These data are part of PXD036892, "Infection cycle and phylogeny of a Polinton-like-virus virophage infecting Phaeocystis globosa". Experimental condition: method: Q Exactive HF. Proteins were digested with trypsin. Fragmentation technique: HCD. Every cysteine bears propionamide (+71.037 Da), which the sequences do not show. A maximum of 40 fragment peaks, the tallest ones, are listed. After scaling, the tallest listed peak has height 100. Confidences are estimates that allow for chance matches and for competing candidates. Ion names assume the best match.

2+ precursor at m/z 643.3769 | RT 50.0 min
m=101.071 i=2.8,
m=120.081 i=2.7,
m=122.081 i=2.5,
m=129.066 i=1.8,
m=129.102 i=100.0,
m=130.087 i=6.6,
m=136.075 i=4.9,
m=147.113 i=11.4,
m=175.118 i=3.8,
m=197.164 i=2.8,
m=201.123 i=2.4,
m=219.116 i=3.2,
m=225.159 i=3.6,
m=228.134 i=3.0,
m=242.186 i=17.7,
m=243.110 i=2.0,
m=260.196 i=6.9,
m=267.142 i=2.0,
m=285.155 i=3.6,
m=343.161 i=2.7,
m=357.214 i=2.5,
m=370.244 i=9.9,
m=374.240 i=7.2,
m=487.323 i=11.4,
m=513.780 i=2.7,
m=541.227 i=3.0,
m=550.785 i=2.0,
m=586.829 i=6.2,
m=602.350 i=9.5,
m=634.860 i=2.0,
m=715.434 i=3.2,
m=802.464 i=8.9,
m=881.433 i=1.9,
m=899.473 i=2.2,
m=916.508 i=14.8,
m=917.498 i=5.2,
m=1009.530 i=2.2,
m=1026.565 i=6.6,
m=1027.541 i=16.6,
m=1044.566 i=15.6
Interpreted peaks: [(147.113, "y1 +K"), (260.196, "y2 +L"), (374.240, "y3 +N"), (487.323, "y4 +L"), (602.350, "y5 +D"), (715.434, "y6 +I"), (802.464, "y7 +S"), (916.508, "y8 +N"), (1044.566, "y9 +Q"), (586.829, "y10++ +K"), (242.186, "b2 +LK"), (370.244, "b3 +Q"), (1026.565, "b9"), (513.780, "b9++"), (129.102, "y1-H2O"), (130.087, "y1-NH3"), (357.214, "y3-NH3"), (899.473, "y8-NH3"), (1027.541, "y9-NH3"), (225.159, "b2-NH3"), (1009.530, "b9-NH3"), (634.860, "precursor-NH3++"), (201.123, "int(SI)"), (228.134, "int(LN)"), (243.110, "int(QN)"), (343.161, "int(DLN)"), (101.071, "imm(Q)")]
Best candidate: LKQNSIDLNLK (firm, 99%)
Modifications: none | Formula: C56H100N16O18 | Theoretical neutral mass: 1284.7402 Da | Mass error: -0.7 ppm | Intensity explained: 88% | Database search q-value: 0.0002 | Neutral mass: 1284.739 Da